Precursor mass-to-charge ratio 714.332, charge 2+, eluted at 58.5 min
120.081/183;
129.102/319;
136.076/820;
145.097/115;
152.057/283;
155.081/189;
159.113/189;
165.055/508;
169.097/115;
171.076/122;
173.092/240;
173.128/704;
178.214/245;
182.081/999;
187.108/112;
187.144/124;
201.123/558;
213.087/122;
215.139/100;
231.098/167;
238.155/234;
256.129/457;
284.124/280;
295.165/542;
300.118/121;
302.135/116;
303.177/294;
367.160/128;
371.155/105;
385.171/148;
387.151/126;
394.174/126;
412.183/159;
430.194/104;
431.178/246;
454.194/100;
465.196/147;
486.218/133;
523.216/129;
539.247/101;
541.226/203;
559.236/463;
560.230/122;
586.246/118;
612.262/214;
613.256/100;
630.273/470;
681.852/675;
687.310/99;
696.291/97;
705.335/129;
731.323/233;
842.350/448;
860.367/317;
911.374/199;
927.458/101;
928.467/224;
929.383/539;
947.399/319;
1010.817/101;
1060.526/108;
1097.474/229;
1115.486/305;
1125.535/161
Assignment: ATEEQATESVSLY [high]
Matched intensity: 58% | Bonds covered: 10 of 12 | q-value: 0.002 | Protein match: Translocating chain-associated membrane protein 1 (TRAM1, Q15629) | Residues: 61-73 | Organism: Homo sapiens | Neutral mass: 1426.649 Da
Peak identities: 136.08 Imm-Y, 145.10 a2, 155.08 b2-18, 159.11 int. SV-28, 169.10 int. SV-18, 173.09 b2, 173.13 int. SL-28, 182.08 y1, 187.11 int. SV, 201.12 int. SL, 213.09 int. TE-18, 231.10 int. TE, 284.12 b3-18, 295.17 y2, 302.14 b3, 387.15 int. EEQ, 430.19 int. EQAT, 431.18 b4, 541.23 b5-18, 559.24 b5, 612.26 b6-18, 630.27 b6, 731.32 b7, 842.35 b8-18, 860.37 b8, 929.38 b9-18, 947.40 b9, 1115.49 b11-18

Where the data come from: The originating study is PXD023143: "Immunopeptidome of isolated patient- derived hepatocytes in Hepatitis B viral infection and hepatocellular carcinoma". Origin (species): Homo sapiens. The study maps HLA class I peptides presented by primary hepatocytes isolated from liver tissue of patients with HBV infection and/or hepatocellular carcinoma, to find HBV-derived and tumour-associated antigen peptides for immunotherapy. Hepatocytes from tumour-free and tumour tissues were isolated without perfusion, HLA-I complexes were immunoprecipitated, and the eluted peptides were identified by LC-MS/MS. The peptides went into the measurement without being digested by a protease. Which instrument and fragmentation? Orbitrap Fusion Lumos and HCD.